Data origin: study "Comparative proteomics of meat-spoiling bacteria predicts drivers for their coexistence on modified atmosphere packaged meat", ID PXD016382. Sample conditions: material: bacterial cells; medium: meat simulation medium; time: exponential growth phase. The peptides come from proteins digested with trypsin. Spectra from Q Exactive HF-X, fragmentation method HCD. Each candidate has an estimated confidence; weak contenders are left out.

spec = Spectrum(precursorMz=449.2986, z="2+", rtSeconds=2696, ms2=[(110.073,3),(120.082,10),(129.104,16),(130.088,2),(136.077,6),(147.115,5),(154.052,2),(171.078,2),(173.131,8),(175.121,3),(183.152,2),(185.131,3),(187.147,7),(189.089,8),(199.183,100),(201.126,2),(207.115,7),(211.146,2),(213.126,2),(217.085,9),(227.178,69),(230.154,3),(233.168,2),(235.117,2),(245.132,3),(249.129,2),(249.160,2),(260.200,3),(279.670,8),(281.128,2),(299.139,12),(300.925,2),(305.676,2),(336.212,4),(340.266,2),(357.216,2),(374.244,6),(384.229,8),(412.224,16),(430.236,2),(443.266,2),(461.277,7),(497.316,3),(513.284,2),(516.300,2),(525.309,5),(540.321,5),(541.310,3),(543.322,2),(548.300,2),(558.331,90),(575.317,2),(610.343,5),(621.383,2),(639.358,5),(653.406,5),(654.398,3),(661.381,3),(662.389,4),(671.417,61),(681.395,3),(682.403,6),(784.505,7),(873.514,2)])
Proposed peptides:
1. IIIPSNLK - firm, 99%
Calculated mass: 896.5695 Da
Error: +14.6 ppm
Backbone bonds with an ion: 7 of 7
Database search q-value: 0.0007
Measured neutral mass: 896.583 Da
Order not shown by the fragments: none
Ion assignments:
a2	199.183
y5	558.331
b2	227.178
y6	671.417
int. IPSN	412.224
y1-H2O	129.104
int. PSN	299.139
y5^2+	279.670
y7	784.505
y4	461.277
y3	374.244
y1	147.115
y5-H2O	540.321
y6-H2O	653.406
y6^2+	336.212
y5-NH3	541.310
y2	260.200
int. PSN-H2O	281.128
y1-NH3	130.088
int. IP	211.146
int. IP-CO	183.152
b3	340.266
y3-NH3	357.216
y4-H2O	443.266